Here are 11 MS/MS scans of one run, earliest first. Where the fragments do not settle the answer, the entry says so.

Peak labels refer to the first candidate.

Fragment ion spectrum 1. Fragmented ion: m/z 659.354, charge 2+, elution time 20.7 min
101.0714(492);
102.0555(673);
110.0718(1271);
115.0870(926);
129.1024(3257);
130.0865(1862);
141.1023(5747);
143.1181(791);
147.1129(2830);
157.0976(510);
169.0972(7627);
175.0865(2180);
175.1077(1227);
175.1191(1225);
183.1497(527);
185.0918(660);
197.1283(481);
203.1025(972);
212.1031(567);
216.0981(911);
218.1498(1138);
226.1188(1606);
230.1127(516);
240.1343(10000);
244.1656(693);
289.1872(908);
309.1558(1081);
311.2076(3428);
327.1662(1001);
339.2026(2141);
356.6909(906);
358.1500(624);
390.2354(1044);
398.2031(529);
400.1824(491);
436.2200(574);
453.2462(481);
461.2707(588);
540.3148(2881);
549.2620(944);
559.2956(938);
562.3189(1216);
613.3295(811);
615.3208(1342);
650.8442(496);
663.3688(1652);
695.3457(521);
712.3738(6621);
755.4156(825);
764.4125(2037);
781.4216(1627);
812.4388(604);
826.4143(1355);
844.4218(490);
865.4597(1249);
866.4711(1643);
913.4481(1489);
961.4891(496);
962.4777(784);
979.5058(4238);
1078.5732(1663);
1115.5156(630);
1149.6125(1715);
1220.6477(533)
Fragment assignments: {"240.1343": "b3", "169.0972": "b2", "141.1023": "a2", "979.5058": "y10", "311.2076": "a4", "129.1024": "y1-H2O", "147.1129": "y1", "339.2026": "b4", "764.4125": "y8", "130.0865": "y1-NH3", "1149.6125": "y12", "1078.5732": "y11", "663.3688": "y7", "865.4597": "y9", "175.1077": "int TT-CO", "562.3189": "y6", "218.1498": "y2", "390.2354": "y4", "203.1025": "int TT", "216.0981": "int NT", "289.1872": "y3", "962.4777": "y10-NH3", "185.0918": "int TT-H2O", "461.2707": "y5", "436.2200": "b5-NH3", "1220.6477": "y13", "650.8442": "precursor-NH3(2+)", "961.4891": "y10-H2O", "453.2462": "b5"}
Rank 1: PAAVNTTTTATAAK (confident, 99%)

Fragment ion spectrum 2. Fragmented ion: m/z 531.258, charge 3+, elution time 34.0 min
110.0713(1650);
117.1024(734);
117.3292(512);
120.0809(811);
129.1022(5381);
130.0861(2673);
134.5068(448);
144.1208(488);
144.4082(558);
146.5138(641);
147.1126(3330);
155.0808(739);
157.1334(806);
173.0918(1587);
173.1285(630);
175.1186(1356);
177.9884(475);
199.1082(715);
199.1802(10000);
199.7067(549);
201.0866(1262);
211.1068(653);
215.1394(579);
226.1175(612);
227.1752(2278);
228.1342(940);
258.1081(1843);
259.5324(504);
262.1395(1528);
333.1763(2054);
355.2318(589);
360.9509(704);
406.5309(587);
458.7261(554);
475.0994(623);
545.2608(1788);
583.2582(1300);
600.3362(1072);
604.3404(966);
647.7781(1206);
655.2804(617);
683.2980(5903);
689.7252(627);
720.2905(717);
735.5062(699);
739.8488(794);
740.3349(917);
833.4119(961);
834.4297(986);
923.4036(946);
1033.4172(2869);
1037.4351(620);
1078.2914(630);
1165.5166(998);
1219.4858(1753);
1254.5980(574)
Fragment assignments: {"199.1802": "a2", "683.2980": "y14(2+)", "129.1022": "y1-H2O", "147.1126": "y1", "130.0861": "y1-NH3", "227.1752": "b2", "333.1763": "y3", "258.1081": "int AEG", "173.0918": "int AE-CO", "262.1395": "y2", "583.2582": "y12(2+)", "201.0866": "int AE", "647.7781": "y13(2+)", "1165.5166": "y12", "923.4036": "y9", "155.0808": "int GP", "199.1082": "int PT"}
Rank 1: IIAEGANGPTTPDADK plus a sodium ion in place of a proton (+21.982 Da), site not determined (probable, 90%)

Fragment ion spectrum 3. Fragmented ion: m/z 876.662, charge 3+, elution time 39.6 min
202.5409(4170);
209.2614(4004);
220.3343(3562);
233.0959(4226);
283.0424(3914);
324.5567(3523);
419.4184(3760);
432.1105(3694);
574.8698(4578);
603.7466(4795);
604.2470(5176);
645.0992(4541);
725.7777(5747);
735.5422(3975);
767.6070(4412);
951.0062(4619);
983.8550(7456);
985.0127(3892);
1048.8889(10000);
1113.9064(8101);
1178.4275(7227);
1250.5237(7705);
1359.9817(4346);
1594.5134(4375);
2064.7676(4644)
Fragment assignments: {"1113.9064": "y17(2+)", "1178.4275": "y18(2+)", "725.7777": "y11(2+)", "604.2470": "y9(2+) 13C", "603.7466": "y9(2+)"}
Rank 1: GDVEMEEEEEEDDDEEEERER selected as M+1 (probable, 90%)

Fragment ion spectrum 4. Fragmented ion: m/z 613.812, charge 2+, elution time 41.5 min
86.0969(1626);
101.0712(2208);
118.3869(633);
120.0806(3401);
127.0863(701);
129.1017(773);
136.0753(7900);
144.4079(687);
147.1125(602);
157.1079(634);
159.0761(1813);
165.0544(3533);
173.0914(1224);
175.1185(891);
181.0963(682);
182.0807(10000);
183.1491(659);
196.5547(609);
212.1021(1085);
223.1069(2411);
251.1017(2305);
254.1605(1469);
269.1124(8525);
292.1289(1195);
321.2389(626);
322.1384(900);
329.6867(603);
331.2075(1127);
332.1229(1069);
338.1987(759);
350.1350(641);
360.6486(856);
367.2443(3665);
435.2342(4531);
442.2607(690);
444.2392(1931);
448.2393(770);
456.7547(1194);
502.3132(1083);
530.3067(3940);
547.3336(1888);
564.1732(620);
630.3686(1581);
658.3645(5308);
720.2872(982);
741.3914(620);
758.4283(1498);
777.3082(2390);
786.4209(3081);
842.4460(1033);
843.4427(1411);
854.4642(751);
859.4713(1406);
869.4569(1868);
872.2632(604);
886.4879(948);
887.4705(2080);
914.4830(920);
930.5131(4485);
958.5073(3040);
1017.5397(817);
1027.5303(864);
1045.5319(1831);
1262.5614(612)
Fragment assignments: {"182.0807": "y1", "269.1124": "y2", "136.0753": "immonium Y", "658.3645": "b5", "435.2342": "b7-H2O(2+)", "930.5131": "a8", "530.3067": "b4", "367.2443": "b3", "786.4209": "b6", "958.5073": "b8", "251.1017": "y2-H2O", "101.0712": "immonium Q", "887.4705": "b7", "444.2392": "b7(2+)", "869.4569": "b7-H2O", "1045.5319": "b9", "159.0761": "int AS", "86.0969": "immonium L/I", "630.3686": "a5", "758.4283": "a6", "254.1605": "b2", "859.4713": "a7", "173.0914": "int TA", "292.1289": "int YQ", "502.3132": "a4", "322.1384": "y3-H2O", "1027.5303": "b9-H2O", "1017.5397": "a9", "329.6867": "b5(2+)"}
Rank 1: RPIYQQTASY (confident, 99%)

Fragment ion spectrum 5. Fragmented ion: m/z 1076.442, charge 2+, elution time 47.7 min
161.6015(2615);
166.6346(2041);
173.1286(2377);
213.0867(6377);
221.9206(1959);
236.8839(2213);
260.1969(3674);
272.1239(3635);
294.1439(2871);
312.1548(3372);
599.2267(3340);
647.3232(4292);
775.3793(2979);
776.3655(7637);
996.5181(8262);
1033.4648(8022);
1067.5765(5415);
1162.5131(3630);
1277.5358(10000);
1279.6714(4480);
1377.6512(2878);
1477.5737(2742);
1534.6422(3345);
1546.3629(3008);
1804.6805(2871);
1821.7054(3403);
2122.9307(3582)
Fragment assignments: {"1277.5358": "y10", "1033.4648": "y8", "776.3655": "y6", "213.0867": "b2-H2O", "647.3232": "y5", "260.1969": "y2", "272.1239": "int VGD", "1162.5131": "y9", "1821.7054": "y15", "312.1548": "b3-H2O", "1534.6422": "y12", "599.2267": "b6-H2O", "1804.6805": "y15-NH3"}
Rank 1: ETVGDDEQDEEQEEEEIK selected as M+1 (probable, 90%)

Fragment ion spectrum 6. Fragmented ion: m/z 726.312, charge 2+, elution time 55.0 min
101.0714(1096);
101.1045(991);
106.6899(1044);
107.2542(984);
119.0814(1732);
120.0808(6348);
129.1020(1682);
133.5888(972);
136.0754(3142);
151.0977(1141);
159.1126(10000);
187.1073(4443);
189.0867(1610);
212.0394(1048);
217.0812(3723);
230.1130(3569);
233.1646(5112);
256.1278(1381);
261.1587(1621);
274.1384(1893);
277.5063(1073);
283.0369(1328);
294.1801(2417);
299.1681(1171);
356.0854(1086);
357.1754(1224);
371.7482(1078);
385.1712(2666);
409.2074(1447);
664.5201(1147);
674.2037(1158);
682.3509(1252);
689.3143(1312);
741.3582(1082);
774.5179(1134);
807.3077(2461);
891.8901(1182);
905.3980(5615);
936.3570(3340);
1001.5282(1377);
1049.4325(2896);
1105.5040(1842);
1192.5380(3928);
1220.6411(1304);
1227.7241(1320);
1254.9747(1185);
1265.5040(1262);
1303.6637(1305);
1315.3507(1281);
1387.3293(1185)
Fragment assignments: {"159.1126": "a2", "120.0808": "immonium F", "187.1073": "b2", "936.3570": "y8", "1049.4325": "y9", "385.1712": "b4-H2O", "807.3077": "y7", "294.1801": "y2", "274.1384": "b3", "129.1020": "y1-H2O", "409.2074": "y3", "256.1278": "b3-H2O", "1265.5040": "y11"}
Rank 1: SVSEIEEN[-17.0265]GDDFK (likely, 70%)

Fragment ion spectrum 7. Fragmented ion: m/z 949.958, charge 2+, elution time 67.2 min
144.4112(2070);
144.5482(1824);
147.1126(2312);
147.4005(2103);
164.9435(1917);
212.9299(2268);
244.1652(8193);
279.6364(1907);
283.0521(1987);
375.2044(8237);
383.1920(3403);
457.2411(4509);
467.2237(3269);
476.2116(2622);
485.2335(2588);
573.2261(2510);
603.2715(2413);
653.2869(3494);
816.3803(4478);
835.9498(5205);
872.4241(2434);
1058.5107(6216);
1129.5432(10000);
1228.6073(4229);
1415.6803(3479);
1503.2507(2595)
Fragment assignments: {"1129.5432": "y10", "244.1652": "y2", "1058.5107": "y9", "457.2411": "a6", "816.3803": "y7", "1228.6073": "y11", "653.2869": "b8-H2O", "467.2237": "b6-H2O", "485.2335": "b6", "147.1126": "y1"}
Rank 1: GEAGGLGEVAEINQNTDPK (probable, 90%)

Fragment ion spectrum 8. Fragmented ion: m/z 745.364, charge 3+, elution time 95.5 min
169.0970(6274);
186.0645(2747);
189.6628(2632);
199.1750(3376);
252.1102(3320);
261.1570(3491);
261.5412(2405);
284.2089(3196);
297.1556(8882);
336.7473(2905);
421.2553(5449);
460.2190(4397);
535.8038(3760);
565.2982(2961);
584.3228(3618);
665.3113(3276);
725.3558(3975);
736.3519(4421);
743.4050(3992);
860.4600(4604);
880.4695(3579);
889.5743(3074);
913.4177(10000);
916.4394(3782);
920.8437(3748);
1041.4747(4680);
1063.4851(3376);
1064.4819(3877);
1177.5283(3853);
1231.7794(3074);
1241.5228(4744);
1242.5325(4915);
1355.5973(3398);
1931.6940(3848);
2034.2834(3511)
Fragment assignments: {"297.1556": "b3", "169.0970": "b2", "421.2553": "int IAVH", "1242.5325": "y11 13C", "1241.5228": "y11", "460.2190": "b4", "743.4050": "b7", "1064.4819": "y10-CH4SO 13C", "1177.5283": "y11-CH4SO", "880.4695": "b8", "261.1570": "y3", "1063.4851": "y10-CH4SO"}
Rank 1: PAQYIAVHINPDQTM[+15.9949]MFGGK (possible, 45%) or PAQYIAVHINPDQTMM[+15.9949]FGGK (possible, 40%)

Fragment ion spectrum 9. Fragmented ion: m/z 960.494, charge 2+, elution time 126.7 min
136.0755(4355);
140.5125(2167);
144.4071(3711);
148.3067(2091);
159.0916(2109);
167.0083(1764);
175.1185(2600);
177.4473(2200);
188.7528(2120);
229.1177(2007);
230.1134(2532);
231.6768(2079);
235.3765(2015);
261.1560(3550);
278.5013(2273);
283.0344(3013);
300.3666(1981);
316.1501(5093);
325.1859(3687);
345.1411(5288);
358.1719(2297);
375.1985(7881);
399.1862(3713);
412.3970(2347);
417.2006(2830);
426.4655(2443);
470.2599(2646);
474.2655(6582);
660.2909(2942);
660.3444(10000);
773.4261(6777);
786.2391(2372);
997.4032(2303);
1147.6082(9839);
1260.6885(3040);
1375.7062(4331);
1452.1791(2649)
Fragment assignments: {"660.3444": "y5", "1147.6082": "y10", "375.1985": "y3", "773.4261": "y6", "474.2655": "y4", "345.1411": "int TQD", "316.1501": "b3", "1375.7062": "y12", "399.1862": "b4-H2O", "261.1560": "y2", "1260.6885": "y11", "660.2909": "b6", "417.2006": "b4", "230.1134": "int TQ", "358.1719": "y3-NH3", "159.0916": "immonium W", "229.1177": "int DL"}
Rank 1: SDLTQDISTSVLWVNNK (confident, 99%)

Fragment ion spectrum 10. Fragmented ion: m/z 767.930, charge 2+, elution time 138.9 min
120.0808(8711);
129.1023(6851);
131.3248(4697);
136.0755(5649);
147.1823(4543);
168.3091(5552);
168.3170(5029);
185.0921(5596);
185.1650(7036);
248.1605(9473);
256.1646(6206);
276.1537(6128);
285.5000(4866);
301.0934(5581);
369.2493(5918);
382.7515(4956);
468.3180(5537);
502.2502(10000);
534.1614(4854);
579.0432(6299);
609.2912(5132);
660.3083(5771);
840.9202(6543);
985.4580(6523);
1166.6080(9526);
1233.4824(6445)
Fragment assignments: {"502.2502": "y4", "1166.6080": "y10", "120.0808": "immonium F", "185.1650": "a2", "129.1023": "y1-H2O", "256.1646": "int VGV", "276.1537": "y2", "369.2493": "b4", "468.3180": "b5"}
Rank 1: IVGVVLFFSAPEEK (probable, 90%)

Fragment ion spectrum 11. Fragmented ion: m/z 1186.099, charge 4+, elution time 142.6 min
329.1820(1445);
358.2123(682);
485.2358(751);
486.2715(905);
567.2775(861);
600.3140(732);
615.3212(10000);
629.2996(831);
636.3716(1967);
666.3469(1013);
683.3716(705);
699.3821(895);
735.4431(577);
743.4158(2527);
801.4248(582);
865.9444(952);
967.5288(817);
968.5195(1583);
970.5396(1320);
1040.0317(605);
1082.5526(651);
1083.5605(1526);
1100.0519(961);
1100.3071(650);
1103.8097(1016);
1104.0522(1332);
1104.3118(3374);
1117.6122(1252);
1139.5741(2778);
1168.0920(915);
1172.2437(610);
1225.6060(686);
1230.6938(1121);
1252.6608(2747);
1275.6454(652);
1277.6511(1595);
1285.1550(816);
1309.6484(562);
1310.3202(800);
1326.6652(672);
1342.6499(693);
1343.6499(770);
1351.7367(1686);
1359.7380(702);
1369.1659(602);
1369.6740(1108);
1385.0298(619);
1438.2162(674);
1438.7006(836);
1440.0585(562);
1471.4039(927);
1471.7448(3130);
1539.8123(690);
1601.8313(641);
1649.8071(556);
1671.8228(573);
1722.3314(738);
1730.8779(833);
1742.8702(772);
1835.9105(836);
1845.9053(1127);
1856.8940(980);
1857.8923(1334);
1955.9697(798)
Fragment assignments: {"615.3212": "y5", "1104.3118": "y37(4+) 13C", "1471.7448": "y37(3+)", "743.4158": "y6", "329.1820": "b3", "1857.8923": "y31(2+)", "1104.0522": "y37(4+)", "970.5396": "y8", "1117.6122": "y9", "1845.9053": "y15", "1230.6938": "y10", "1369.6740": "y23(2+) 13C", "865.9444": "y14(2+)", "1168.0920": "y19(2+)", "486.2715": "int PFLQ", "699.3821": "int PFLQNV", "1730.8779": "y14", "1955.9697": "y33-NH3(2+)", "485.2358": "int NQEL", "600.3140": "int PFLQN", "1359.7380": "y11", "1225.6060": "y20(2+)", "358.2123": "int IPF", "1601.8313": "y13", "1172.2437": "y29(3+)", "1369.1659": "y23(2+)", "801.4248": "y13(2+)", "1309.6484": "b23-H2O(2+)"}
Rank 1: TNIPFLQNVLSN[+0.9840]HQFLHSTVDTQFIDENQELFNLKPTQNR (possible, 45%) or TNIPFLQN[+0.9840]VLSNHQFLHSTVDTQFIDENQELFNLKPTQNR (unlikely, 20%) or TNIPFLQNVLSNHQFLHSTVDTQFIDENQELFNLKPTQNR selected as M+1 (unlikely, 10%) or TNIPFLQNVLSNHQ[+0.9840]FLHSTVDTQFIDENQELFNLKPTQNR (unlikely, 5%)

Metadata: Organism: Sparus aurata. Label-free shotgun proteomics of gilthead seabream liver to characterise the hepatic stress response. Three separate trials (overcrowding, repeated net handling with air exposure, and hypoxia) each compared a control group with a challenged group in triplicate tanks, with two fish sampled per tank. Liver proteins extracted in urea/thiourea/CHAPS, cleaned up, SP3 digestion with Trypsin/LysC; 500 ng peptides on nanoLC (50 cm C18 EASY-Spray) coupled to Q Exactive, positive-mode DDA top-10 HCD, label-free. Sample details: material: liver; trial: overcrowding; time: 54 days. Cleavage enzyme: trypsin. MS/MS acquired on Q Exactive.